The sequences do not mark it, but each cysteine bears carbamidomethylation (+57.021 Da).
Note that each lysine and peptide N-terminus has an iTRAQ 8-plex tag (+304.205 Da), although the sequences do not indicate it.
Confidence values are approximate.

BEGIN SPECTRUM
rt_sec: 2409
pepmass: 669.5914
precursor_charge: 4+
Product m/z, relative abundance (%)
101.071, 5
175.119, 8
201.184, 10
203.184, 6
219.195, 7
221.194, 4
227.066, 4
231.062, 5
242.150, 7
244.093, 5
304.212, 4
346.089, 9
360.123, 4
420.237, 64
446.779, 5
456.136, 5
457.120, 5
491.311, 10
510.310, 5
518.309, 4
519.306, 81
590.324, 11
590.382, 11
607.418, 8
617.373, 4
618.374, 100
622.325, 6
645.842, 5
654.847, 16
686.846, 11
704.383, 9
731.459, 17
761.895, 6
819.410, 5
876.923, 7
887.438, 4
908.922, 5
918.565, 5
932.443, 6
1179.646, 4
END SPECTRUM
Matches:
1. DVVIQDDDVECTM[Oxidation]VEKR [firm, 99%]
Formula: C97[13C]14H187N29[15N]2O40S2
Precursor error: -1.4 ppm
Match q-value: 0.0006
Precursor neutral mass: 2674.336 Da
Ion assignments: 101.07 [Imm-Q] | 175.12 [y1] | 231.06 [DD internal] | 242.15 [IQ internal] | 244.09 [QD internal] | 304.21 [y2++] | 346.09 [DDD internal] | 420.24 [b1] | 491.31 [a2] | 519.31 [b2] | 590.32 [y7-CH4SO++] | 590.38 [a3] | 607.42 [y2] | 618.37 [b3] | 622.33 [y7++] | 654.85 [y8-CH4SO++] | 686.85 [y8++] | 731.46 [b4] | 876.92 [y12-CH4SO++] | 908.92 [y12++] | 918.57 [y5-CH4SO] | 1179.65 [y7-CH4SO]

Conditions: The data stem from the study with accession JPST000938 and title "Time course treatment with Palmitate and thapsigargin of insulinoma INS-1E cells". Sample organism: Rattus rattus. Experimental condition: material: INS-1E insulinoma cells; strain: INS-1E. The digestion used trypsin. MS2 spectra: HCD, acquired on LTQ Orbitrap Velos.